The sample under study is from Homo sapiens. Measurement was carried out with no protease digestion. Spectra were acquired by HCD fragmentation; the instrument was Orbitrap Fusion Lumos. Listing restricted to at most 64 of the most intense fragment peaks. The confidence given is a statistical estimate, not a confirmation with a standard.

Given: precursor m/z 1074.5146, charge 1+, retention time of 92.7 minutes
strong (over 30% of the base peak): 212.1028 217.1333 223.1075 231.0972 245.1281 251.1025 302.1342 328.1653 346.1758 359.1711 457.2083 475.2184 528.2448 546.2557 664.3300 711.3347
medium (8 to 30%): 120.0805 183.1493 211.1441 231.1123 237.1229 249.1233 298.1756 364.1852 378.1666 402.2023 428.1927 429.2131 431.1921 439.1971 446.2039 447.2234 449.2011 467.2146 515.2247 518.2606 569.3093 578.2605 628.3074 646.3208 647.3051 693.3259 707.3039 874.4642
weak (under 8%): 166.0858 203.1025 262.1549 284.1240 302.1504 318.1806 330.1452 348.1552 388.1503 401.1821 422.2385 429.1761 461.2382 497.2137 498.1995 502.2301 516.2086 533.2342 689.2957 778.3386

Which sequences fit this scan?
SYLPFTEAF
Conf.: 99%

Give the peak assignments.
Imm-F 120.0805; y1 166.0858; a2 223.1075; y2 237.1229; b2 251.1025; y3-H2O 348.1552; b3 364.1852; y4-H2O 449.2011; b4 461.2382; y4 467.2146; y6-H2O 693.3259; y6 711.3347